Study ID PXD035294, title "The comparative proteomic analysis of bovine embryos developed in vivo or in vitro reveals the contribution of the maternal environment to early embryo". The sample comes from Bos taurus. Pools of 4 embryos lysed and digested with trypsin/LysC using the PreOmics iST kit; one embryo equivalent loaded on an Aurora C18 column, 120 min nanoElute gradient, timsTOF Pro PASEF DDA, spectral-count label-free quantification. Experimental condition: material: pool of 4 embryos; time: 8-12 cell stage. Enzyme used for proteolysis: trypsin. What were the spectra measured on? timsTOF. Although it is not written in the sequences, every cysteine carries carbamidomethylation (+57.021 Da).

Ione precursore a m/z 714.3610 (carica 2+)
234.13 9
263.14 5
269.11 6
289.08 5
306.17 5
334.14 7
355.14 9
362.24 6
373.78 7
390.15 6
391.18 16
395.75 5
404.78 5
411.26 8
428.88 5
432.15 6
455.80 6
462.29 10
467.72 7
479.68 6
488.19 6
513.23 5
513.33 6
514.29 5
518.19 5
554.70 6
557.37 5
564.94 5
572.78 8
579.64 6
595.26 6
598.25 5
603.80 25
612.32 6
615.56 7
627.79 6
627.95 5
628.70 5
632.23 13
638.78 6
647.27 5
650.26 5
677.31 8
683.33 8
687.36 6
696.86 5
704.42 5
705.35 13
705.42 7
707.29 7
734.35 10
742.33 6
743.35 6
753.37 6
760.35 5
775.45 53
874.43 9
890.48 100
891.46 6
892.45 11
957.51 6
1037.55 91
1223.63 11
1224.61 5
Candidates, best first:
#1 GFWFDAEITTLK (0.99)
Modifications: none; Calculated monoisotopic mass: 1426.7133 Da; Precursor mass error: -4.1 ppm; Matched intensity: 51%; Backbone bonds with an ion: 6 of 11; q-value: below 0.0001; Species: Bos taurus
Assignments:
334.14  int. FDA
391.18  b3
462.29  y4
557.37  y5-H2O
603.80  y10-NH3²⁺
612.32  y10²⁺
704.42  y6
705.35  parent-H2O²⁺
775.45  y7
890.48  y8
1037.55  y9
1223.63  y10